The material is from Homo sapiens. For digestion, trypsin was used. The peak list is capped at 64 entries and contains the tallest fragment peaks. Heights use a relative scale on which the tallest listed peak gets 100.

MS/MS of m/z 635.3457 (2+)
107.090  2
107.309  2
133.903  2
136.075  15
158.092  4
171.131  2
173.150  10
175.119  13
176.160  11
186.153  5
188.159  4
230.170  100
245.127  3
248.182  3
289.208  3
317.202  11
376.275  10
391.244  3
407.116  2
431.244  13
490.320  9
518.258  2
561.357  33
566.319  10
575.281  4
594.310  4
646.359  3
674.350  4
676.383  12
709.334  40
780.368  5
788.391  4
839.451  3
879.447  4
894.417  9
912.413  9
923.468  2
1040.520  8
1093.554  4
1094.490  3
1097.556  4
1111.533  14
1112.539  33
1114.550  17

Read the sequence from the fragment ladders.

Since the precursor at m/z 635.3457 has charge 2+, its neutral mass is 1268.677 Da.

y series | from C-terminus | start H2O + H+ (19.018):
y1 376.275: +357.257 = K(+229.16)
y2 490.320: +114.045 = N
y3 561.357: +71.037 = A
y4 676.383: +115.026 = D
y5 839.451: +163.068 = Y
From the final y ion to the full peptide (MH+): 430.23 = a gap that could be N + S, after taking off the terminal +229.16

b series, read from the N-terminus, starting from a proton (1.007):
b1 317.202: +316.195 = S with the terminal +229.16
b2 431.244: +114.042 = N
b3 594.310: +163.066 = Y
b4 709.334: +115.024 = D
b5 780.368: +71.034 = A
b6 894.417: +114.049 = N
Taking water and the last b ion from MH+ leaves 357.26 = K(+229.16)

The sequence assigned to this spectrum is (tmt)-SNYDANK(tmt), and its computed mass is 1268.677 Da.

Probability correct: 99%
Peak annotations:
376.275	y1
490.320	y2
561.357	y3
676.383	y4
839.451	y5
317.202	b1
431.244	b2
594.310	b3
709.334	b4
780.368	b5
894.417	b6
289.208	a1
566.319	a3
136.075	immonium Y
230.170	cleaved tag